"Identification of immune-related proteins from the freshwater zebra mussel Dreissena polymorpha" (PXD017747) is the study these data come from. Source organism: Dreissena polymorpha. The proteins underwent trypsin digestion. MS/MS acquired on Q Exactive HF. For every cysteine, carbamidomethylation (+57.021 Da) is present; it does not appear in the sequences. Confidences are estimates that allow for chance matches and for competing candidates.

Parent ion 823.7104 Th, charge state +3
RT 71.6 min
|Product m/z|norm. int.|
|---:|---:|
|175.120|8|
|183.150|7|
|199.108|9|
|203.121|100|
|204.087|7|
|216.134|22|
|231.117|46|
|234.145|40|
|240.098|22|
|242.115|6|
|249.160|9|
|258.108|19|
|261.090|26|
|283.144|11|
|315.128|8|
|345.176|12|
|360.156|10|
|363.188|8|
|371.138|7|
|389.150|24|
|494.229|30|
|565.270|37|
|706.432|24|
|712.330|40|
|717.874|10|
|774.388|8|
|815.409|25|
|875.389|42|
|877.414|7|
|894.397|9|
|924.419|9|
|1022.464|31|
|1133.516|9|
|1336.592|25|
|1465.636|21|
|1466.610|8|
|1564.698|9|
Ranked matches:
#1 VMEQMASKVEGEQFYFAMESK | confident, 99%
Formula: C108H165N25O35S3
Bond coverage: 12 of 20
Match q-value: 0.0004
Taxon: Dreissena polymorpha
Neutral mass: 2468.109 Da
Order not shown by the fragments: V1-M2, Q4-K8, G11-Q13, S20-K21
Peak identities:
234.15 → y2
363.19 → y3
494.23 → y4
565.27 → y5
712.33 → y6
875.39 → y7
1022.46 → y8
1336.59 → y11
1465.64 → y12
1564.70 → y13
231.12 → b2
360.16 → b3
216.13 → y2-H2O
345.18 → y3-H2O
203.12 → a2
240.10 → int(EQ-H2O)
258.11 → int(EQ)
261.09 → int(ME)
315.13 → int(GEQ)
371.14 → int(MEQ-H2O)
389.15 → int(MEQ)